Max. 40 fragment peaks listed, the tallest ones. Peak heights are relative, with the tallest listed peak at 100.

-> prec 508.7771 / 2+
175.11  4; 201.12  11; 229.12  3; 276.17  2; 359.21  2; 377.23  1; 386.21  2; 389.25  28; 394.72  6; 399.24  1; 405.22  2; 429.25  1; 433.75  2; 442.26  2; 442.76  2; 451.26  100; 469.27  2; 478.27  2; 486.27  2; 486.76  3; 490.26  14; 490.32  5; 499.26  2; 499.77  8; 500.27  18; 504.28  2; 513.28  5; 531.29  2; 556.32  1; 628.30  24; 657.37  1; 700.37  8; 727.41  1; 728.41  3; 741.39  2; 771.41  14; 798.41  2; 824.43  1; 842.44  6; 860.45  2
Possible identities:
1) DIAGRDITR, 99%
Mods: none
Formula: C41H73N15O15
Monoisotopic mass: 1015.5411 Da
Share of listed intensity explained: 81%
Bond coverage: 6 of 8
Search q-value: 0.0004
Neutral mass: 1015.540 Da
Residues the ladder does not order: A3-R5
What each peak is:
276.17	y2
389.25	y3
504.28	y4
394.72	y7(2+)
451.26	y8(2+)
229.12	b2
513.28	b5
628.30	b6
741.39	b7
842.44	b8
486.27	y4-H2O
700.37	y6-NH3
771.41	y7-NH3
386.21	y7-NH3(2+)
442.26	y8-H2O(2+)
824.43	b8-H2O
201.12	a2
499.77	parent-H2O(2+)
500.27	parent-NH3(2+)

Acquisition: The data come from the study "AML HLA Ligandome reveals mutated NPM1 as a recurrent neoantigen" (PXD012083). Sample species: Homo sapiens. Recorded for this sample: material: peripheral blood mononuclear cells; clinical group: acute myeloid leukemia; extract: HLA-bound peptides (immunoprecipitation). No protease was used to prepare these peptides. Fragmentation technique: CID.